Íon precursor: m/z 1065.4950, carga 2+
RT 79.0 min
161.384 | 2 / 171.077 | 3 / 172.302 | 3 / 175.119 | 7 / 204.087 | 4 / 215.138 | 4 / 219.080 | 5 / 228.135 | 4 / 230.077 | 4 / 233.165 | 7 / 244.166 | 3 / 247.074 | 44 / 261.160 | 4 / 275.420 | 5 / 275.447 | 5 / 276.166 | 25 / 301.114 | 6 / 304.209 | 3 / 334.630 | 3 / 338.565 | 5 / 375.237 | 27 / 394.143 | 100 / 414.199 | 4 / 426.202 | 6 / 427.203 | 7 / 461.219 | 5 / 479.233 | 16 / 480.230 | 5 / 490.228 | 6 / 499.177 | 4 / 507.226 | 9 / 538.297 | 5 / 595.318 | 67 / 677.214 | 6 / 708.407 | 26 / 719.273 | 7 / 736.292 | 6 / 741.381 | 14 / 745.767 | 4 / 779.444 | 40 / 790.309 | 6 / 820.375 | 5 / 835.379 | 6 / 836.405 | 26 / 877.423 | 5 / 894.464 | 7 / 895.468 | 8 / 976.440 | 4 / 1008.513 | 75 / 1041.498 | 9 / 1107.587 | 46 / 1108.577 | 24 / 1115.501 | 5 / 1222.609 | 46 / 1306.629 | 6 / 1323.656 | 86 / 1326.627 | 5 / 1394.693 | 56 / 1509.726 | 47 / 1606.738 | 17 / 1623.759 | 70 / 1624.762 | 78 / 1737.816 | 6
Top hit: MDFINDATDVNDALGYVTR 0.99
Modifications: none; Molecular formula: C91H140N24O33S; Monoisotopic mass: 2128.9735 Da; Mass error: +0.9 ppm; Bonds covered: 17 of 18; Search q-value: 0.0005; Source protein: Collagen alpha-1(VI) chain (COL6A1, P12109); Organism: Homo sapiens; Neutral mass: 2128.975 Da; Order not shown by the fragments: M1-D2
Peak annotations:
175.119  y1
219.080  a2
228.135  int. IN
230.077  int. ND
233.165  int. FI-CO
247.074  b2
261.160  int. FI
276.166  y2
301.114  int. NDA
375.237  y3
394.143  b3
414.199  int. INDA
479.233  a4
490.228  int. DFIN
507.226  b4
538.297  y4
595.318  y5
708.407  y6
719.273  b6-NH3
736.292  b6
779.444  y7
790.309  b7-NH3
894.464  y8
895.468  y8+i
1008.513  y9
1107.587  y10
1222.609  y11
1306.629  y12-NH3
1323.656  y12
1394.693  y13
1509.726  y14
1606.738  y15-NH3
1623.759  y15
1624.762  y15+i

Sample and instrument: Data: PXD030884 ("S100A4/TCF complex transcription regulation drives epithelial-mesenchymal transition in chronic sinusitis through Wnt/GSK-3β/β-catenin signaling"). The specimen is from Homo sapiens. The peptides come from proteins digested with trypsin. The spectra come from Q Exactive HF, and fragmentation was by HCD.